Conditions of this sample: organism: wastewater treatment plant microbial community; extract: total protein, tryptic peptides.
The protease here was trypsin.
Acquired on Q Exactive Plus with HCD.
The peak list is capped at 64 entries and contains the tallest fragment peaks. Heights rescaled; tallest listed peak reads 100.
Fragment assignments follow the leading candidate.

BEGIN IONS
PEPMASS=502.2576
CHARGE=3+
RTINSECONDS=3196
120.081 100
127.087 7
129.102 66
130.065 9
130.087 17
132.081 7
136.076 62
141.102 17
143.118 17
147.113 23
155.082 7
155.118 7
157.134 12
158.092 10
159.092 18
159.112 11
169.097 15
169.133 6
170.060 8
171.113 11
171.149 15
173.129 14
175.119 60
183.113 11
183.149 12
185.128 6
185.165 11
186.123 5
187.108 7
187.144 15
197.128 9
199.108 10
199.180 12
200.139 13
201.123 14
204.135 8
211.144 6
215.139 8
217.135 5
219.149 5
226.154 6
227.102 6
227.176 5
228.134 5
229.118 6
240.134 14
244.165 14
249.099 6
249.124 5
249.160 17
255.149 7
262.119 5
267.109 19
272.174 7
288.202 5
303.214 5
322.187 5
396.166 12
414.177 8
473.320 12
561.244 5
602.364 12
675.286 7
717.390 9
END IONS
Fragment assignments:
ion	m/z
y1 +R	175.119
y2 +K	303.214
y4 +GL	473.320
y5 +E	602.364
y6 +D	717.390
b2 +HE	267.109
b3 +F	414.177
b4 +F	561.244
b5 +N	675.286
y1-NH3	158.092
y3-NH3²⁺	200.139
b2-H2O	249.099
b3-H2O	396.166
imm F	120.081
Suggested sequence: HEFFNIDEGLKR
ID confidence: almost certain, 99%
Bonds covered: 9 of 11
Source protein: Uncharacterized protein (CRU78_10115, A0A6A7RTK7)
Protein positions: 51-62
Measured neutral mass: 1503.751 Da
Stretches of unproven order: H1-E2, G9-L10